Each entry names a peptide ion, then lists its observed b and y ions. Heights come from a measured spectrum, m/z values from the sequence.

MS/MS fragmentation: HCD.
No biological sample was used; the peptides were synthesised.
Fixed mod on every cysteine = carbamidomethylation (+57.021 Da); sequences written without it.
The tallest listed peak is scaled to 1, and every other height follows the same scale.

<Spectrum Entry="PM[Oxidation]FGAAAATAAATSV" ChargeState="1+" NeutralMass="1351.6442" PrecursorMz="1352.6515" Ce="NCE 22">
<masses>245.10 392.16 449.19 520.22 591.26 662.30 733.33 762.40 833.44 834.38 904.47 905.42 961.49 976.46 1047.49 1108.56 1148.54 1235.57</masses>
<heights>0.03 0.03 0.03 0.12 0.22 0.36 0.55 0.08 0.07 0.40 0.03 0.55 0.04 0.78 1.00 0.09 0.75 0.41</heights>
<ion>"b2" "b3" "b4" "b5" "b6" "b7" "b8" "y9" "y10" "b9" "y11" "b10" "y12" "b11" "b12" "y13" "b13" "b14"</ion>
</Spectrum>

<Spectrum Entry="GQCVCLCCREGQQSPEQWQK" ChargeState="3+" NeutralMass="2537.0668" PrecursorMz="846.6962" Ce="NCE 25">
<masses>147.11 186.09 275.17 346.12 445.19 461.25 579.78 589.31 605.22 662.26 718.30 750.86 754.80 815.40 818.83 830.88 862.34 902.44 910.89 967.44 975.39 1030.50 1039.42 1047.45 1096.99 1132.46 1158.55 1177.00 1196.49 1215.58 1323.51 1344.62</masses>
<heights>0.04 0.28 0.04 0.35 0.09 0.04 0.02 0.03 0.02 0.02 0.06 0.09 0.04 0.23 0.09 0.16 0.09 0.13 0.33 0.34 0.03 0.06 0.09 1.00 0.45 0.03 0.01 0.69 0.02 0.03 0.02 0.01</heights>
<ion>"y1" "b2" "y2" "b3" "b4" "y3" "y9++" "y4" "b5" "b10++" "b6" "y12++" "b12++" "y6" "b13++" "y13++" "b14++" "y7" "y14++" "y15++" "b16++" "y8" "b17++" "y16++" "y17++" "b18++" "y9" "y18++" "b19++" "y10" "b10" "y11"</ion>
</Spectrum>

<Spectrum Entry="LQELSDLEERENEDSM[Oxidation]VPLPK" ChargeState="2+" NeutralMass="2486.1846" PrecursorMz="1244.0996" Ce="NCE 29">
<masses>147.11 242.15 244.17 371.19 454.30 484.28 553.37 571.31 686.34 787.44 850.88 894.40 901.44 902.47 928.46 967.92 1002.46 1017.45 1059.01 1065.98 1122.52 1123.53 1145.55 1171.05 1213.61 1274.59 1342.65 1456.69 1559.74 1585.73 1700.76 1787.79 1801.86 1934.83</masses>
<heights>0.02 0.08 0.94 0.10 1.00 0.04 0.08 0.02 0.06 0.31 0.04 0.04 0.24 0.04 0.04 0.12 0.06 0.14 0.14 0.06 0.12 0.04 0.02 0.02 0.04 0.04 0.04 0.04 0.04 0.10 0.31 0.04 0.04 0.04</heights>
<ion>"y1" "b2" "y2" "b3" "y4" "b4" "y5" "b5" "b6" "y7" "b14++" "b15++" "y15++" "y8" "b8" "b16++" "y17++" "b17++" "y18++" "b18++" "b19++" "y19++" "y10" "b20++" "b10" "y11" "b11" "b12" "y13" "b13" "b14" "b15" "y15" "b16"</ion>
</Spectrum>

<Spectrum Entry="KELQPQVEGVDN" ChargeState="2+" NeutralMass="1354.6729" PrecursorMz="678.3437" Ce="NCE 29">
<masses>133.06 248.09 258.14 347.16 362.70 371.23 404.18 412.24 476.76 499.29 505.27 533.22 554.80 596.34 612.32 632.29 724.40 760.35 823.47 857.40 952.51 1009.53 1108.60 1223.63</masses>
<heights>0.45 1.00 0.08 0.05 0.04 0.11 0.11 0.02 0.03 0.54 0.09 0.18 0.03 0.02 0.01 0.08 0.15 0.01 0.30 0.49 0.24 0.28 0.38 0.15</heights>
<ion>"y1" "y2" "b2" "y3" "b6++" "b3" "y4" "b7++" "b8++" "b4" "b9++" "y5" "b10++" "b5" "b11++" "y6" "b6" "y7" "b7" "y8" "b8" "b9" "b10" "b11"</ion>
</Spectrum>

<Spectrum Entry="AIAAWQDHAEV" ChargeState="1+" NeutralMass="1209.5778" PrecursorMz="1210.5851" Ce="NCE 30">
<masses>256.17 327.20 455.22 570.25 698.31 756.37 884.39 893.43 964.46 1026.46 1093.51</masses>
<heights>0.35 0.44 0.75 0.36 0.31 0.26 0.24 0.87 1.00 0.32 0.91</heights>
<ion>"b3" "b4" "y4" "y5" "y6" "b7" "y7" "b8" "b9" "y9" "b10"</ion>
</Spectrum>

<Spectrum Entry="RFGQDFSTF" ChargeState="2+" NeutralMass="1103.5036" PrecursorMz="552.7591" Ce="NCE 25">
<masses>166.09 267.13 302.65 304.18 354.17 361.20 376.18 419.70 470.22 489.26 501.23 604.28 751.35 838.38 939.43</masses>
<heights>0.95 0.75 0.06 0.03 0.09 0.02 0.07 0.08 0.03 0.11 0.01 0.54 0.83 0.94 1.00</heights>
<ion>"y1" "y2" "b5++" "b2" "y3" "b3" "b6++" "b7++" "b8++" "b4" "y4" "b5" "b6" "b7" "b8"</ion>
</Spectrum>

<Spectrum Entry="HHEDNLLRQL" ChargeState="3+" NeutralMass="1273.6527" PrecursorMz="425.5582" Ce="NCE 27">
<masses>132.10 202.59 260.10 265.18 275.13 317.12 321.72 373.66 404.17 416.26 508.26 519.19 529.35 572.29 633.24 642.43 746.32 756.47</masses>
<heights>0.11 0.02 0.20 0.02 0.19 0.26 0.03 0.06 0.02 0.50 0.06 0.11 1.00 0.11 0.60 0.13 0.15 0.05</heights>
<ion>"y1" "b3++" "b4++" "y4++" "b2" "b5++" "y5++" "b6++" "b3" "y3" "b8++" "b4" "y4" "b9++" "b5" "y5" "b6" "y6"</ion>
</Spectrum>

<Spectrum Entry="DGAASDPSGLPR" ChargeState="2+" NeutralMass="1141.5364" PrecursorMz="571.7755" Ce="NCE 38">
<masses>173.06 175.12 244.09 272.17 313.68 315.13 385.26 442.28 529.31 626.36 741.39 828.42 899.46</masses>
<heights>0.36 0.03 0.36 0.09 0.06 0.03 0.01 0.04 0.06 1.00 0.05 0.13 0.08</heights>
<ion>"b2" "y1" "b3" "y2" "y6++" "b4" "y3" "y4" "y5" "y6" "y7" "y8" "y9"</ion>
</Spectrum>